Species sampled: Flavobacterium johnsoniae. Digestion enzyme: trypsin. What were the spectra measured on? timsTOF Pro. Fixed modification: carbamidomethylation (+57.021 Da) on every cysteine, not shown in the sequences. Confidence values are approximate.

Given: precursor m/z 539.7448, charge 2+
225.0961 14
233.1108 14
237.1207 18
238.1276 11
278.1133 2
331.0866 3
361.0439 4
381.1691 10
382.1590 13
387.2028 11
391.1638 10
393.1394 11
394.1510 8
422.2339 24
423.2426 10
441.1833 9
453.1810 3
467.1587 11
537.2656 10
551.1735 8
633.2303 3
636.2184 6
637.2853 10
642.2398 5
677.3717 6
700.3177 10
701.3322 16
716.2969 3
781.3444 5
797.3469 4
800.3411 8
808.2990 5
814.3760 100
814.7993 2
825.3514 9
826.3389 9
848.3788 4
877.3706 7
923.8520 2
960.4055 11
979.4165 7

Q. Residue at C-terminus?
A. Residue: lysine (K).

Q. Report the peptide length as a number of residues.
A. 8 residues.

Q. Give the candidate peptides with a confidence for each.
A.
  TYNYDFQK [confident, 99%]

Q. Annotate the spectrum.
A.
* 814.3760 = y6
* 422.2339 = y3
* 237.1207 = a2
* 393.1394 = int(NYD)
* 960.4055 = y7-NH3
* 537.2656 = y4
* 391.1638 = int(DFQ)
* 700.3177 = y5
* 797.3469 = y6-NH3
* 278.1133 = int(YN)

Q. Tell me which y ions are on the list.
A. y3, y4, y5 and y6.